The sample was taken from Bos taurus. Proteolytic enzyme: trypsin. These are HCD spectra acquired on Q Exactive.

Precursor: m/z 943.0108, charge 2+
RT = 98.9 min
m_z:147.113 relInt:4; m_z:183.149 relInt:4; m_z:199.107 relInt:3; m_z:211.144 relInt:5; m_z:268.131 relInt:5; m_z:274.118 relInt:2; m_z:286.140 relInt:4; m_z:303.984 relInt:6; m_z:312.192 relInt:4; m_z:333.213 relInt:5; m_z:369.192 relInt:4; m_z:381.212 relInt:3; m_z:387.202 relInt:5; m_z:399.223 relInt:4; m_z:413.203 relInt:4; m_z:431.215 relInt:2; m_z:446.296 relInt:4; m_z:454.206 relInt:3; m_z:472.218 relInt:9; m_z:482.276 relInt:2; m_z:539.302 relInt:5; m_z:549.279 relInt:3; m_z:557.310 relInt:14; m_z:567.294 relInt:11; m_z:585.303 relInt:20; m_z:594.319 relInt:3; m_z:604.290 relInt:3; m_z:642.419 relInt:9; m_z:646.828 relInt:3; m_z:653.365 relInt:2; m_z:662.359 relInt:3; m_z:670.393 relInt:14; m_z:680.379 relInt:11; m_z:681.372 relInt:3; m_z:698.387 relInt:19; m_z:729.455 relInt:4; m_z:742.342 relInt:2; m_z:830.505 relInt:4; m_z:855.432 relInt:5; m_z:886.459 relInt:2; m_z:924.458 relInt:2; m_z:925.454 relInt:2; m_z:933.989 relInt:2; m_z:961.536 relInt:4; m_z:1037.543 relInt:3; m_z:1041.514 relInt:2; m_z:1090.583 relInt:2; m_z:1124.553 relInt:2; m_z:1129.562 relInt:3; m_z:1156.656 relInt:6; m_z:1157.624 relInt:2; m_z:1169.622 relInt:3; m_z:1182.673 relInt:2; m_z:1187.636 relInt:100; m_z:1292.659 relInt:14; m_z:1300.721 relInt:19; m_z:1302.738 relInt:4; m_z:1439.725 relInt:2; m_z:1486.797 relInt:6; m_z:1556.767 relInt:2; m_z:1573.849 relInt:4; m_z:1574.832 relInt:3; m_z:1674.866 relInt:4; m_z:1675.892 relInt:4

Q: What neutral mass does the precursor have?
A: By the relation M = (m/z − 1.00728) × 2, M is 1884.007 Da.

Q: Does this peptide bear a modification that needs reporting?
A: Modifications to report: none.

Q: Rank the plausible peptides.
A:
* LPTSWLPEMTSPVISVK (0.99)

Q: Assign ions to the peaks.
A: 147.113 y1 | 183.149 a2 | 199.107 int. PT | 211.144 b2 | 268.131 int. PTS-18 | 274.118 int. SW | 286.140 int. PTS | 312.192 b3 | 333.213 y3 | 369.192 int. SWL-18 | 381.212 b4-18 | 387.202 int. SWL | 399.223 b4 | 446.296 y4 | 472.218 int. PTSW | 557.310 a5 | 567.294 b5-18 | 585.303 b5 | 594.319 y11(2+) | 642.419 y6 | 670.393 a6 | 680.379 b6-18 | 698.387 b6 | 729.455 y7 | 830.505 y8 | 886.459 y16(2+) | 961.536 y9 | 1090.583 y10 | 1169.622 y11-18 | 1187.636 y11 | 1300.721 y12 | 1439.725 b13 | 1486.797 y13 | 1674.866 y15

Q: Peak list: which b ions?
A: b2, b3, b4, b5, b6 and b13.

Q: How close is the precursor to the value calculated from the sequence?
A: Error in ppm: +0.2 (calculated m/z 943.0106).